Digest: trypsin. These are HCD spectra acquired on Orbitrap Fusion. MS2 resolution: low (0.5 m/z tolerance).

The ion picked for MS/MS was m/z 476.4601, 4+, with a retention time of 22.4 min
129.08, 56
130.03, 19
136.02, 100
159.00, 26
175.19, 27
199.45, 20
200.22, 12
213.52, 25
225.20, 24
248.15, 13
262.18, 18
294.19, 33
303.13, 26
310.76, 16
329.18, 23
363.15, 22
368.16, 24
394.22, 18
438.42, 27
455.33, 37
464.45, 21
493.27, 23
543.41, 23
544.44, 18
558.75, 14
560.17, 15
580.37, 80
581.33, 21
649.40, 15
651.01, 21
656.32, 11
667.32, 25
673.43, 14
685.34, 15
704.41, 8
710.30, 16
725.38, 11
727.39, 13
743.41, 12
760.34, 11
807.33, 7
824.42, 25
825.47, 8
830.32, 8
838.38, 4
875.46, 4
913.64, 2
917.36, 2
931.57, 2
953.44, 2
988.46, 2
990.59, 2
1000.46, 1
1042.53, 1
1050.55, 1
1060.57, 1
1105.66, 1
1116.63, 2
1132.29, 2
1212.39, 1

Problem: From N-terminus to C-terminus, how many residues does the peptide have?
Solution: The peptide has 17 residues.

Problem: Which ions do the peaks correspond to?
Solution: 175.19 = y1, 303.13 = y3, 560.17 = y5, 673.43 = y6, 875.46 = y8, 438.42 = y8^2, 990.59 = y9, 225.20 = b2, 543.41 = y5-NH3, 159.00 = imm W

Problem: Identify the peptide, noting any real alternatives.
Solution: SHWDDGTNDSDLEKGAR
Estimated confidence: 0.99

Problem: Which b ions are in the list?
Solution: b2.

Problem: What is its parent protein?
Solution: Microtubule-associated protein 1A (Map1a, Q9QYR6), residues 2073 to 2089.

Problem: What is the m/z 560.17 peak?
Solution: m/z 560.17 is due to y5, that is, the last 5 residues (EKGAR), charge 1+.